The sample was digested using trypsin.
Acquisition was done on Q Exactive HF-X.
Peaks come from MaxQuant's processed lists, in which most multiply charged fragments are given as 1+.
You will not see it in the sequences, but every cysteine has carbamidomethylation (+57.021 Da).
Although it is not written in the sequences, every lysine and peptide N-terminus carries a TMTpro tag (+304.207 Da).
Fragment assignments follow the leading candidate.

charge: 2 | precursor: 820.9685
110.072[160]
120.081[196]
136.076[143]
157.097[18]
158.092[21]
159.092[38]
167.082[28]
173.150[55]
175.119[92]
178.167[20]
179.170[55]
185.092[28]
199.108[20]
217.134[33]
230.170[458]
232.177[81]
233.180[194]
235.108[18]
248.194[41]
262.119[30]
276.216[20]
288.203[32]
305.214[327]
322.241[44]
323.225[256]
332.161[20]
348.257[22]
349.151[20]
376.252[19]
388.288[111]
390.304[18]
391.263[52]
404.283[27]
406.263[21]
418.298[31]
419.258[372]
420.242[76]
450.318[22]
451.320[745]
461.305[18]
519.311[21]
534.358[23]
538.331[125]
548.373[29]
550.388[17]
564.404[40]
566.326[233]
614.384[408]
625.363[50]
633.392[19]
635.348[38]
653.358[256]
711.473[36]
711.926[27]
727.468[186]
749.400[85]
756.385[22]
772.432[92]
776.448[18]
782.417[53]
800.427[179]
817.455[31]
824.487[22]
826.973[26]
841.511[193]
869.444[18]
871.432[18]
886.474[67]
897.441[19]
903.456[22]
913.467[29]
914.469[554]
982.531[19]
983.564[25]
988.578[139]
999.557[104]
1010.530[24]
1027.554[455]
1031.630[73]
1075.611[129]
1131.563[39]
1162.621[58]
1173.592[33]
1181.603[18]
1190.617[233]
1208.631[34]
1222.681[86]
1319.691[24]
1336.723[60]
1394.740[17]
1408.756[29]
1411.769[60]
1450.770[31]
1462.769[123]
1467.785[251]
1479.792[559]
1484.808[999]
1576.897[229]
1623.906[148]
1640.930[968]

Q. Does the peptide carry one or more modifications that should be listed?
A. None.

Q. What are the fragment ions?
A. 451.320 y1 +K, 614.384 y2 +Y, 727.468 y3 +L, 841.511 y4 +N, 988.578 y5 +F, 1075.611 y6 +S, 1222.681 y7 +F, 419.258 b1 +N, 566.326 b2 +F, 653.358 b3 +S, 800.427 b4 +F, 914.469 b5 +N, 1027.554 b6 +L, 1190.617 b7 +Y, 824.487 y4-NH3, 635.348 b3-H2O, 782.417 b4-H2O, 897.441 b5-NH3, 1010.530 b6-NH3, 1173.592 b7-NH3, 391.263 a1, 538.331 a2, 625.363 a3, 772.432 a4, 886.474 a5, 999.557 a6, 1162.621 a7, 1640.930 prec, 235.108 internal FS, 262.119 internal FN, 349.151 internal SFN, 120.081 imm(F), 136.076 imm(Y), 305.214 cleaved tag

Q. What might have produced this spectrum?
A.
#1 NFSFNLYK: 99%